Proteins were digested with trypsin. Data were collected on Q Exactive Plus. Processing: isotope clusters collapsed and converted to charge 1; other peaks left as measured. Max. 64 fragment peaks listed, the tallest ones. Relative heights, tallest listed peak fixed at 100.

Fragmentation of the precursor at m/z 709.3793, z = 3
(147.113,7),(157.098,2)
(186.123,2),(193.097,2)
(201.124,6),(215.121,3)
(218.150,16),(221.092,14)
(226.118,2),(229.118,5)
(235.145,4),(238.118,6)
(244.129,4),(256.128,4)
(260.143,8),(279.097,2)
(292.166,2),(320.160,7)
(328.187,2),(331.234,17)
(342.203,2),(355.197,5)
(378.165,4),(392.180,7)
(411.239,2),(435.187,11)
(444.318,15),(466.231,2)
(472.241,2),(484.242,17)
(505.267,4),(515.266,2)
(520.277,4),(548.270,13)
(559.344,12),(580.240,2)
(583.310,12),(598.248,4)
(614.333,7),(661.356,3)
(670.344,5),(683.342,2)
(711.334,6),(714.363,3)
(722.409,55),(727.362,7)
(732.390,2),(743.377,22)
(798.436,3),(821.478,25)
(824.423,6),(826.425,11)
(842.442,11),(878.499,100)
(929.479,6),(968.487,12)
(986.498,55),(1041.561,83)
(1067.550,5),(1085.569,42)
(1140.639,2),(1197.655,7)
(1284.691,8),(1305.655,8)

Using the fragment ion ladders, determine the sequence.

With a charge of 3+, the precursor at m/z 709.3793 amounts to 2125.116 Da as a neutral molecule.

The y series goes from the C-terminus, and its starting value is water plus a proton (19.018):
y1 147.113: +128.095 = K
y2 218.150: +71.037 = A
y3 331.234: +113.084 = L/I
y4 444.318: +113.084 = L/I
y5 559.344: +115.026 = D
y6 722.409: +163.065 = Y
y7 821.478: +99.069 = V
y8 878.499: +57.021 = G
y9 1041.561: +163.062 = Y
y10 1140.639: +99.078 = V
y11 1197.655: +57.016 = G
y12 1284.691: +87.036 = S
Last y ion to MH+: 841.43 = an unresolved gap

The b series goes from the N-terminus, and its starting value is a proton (1.007):
b2 260.143: +259.136 = maybe K + M; order not shown
b(n) 515.266: +255.123 = an unresolved gap
b(n) 614.333: +99.067 = V
b(n) 743.377: +129.044 = E
b(n) 842.442: +99.065 = V
b(n) 929.479: +87.037 = S
b(n) 986.498: +57.019 = G
b(n) 1085.569: +99.071 = V
b(n) 1305.655: +220.086 = maybe G + Y; order not shown

Putting the steps together: {259.136}{255.123}VEVSGVYGVYDLLAK. This is not a full sequence. L stands for leucine or isoleucine, which have the same mass.

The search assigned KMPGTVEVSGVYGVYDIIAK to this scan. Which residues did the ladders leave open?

KM accounts for the 259.136 gap (calc. 259.135).
PGT accounts for the 255.123 gap (calc. 255.122).
The peptide's calculated mass is 2125.113 Da.

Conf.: 0.99
Fragment matches:
y1+	147.113
int GV	157.098
int YG-CO	193.097
y2-NH3+	201.124
y2+	218.150
int YG	221.092
int VSG-H2O	226.118
int VE	229.118
int PGT-H2O	238.118
int VSG	244.129
int PGT	256.128
b2+	260.143
int YD	279.097
int GVY	320.160
int VEV	328.187
y3+	331.234
int DII	342.203
int PGTV	355.197
int VYD	378.165
int YDI	392.180
y7++	411.239
int GVYD	435.187
y4+	444.318
int PGTVE	484.242
int YDII	505.267
b5+	515.266
y5+	559.344
int PGTVEV	583.310
b6+	614.333
y6+	722.409
b7+	743.377
y7+	821.478
b8+	842.442
y8+	878.499
b9+	929.479
b10-H2O+	968.487
b10+	986.498
y9+	1041.561
b11-H2O+	1067.550
b11+	1085.569
y10+	1140.639
y11+	1197.655
y12+	1284.691
b13+	1305.655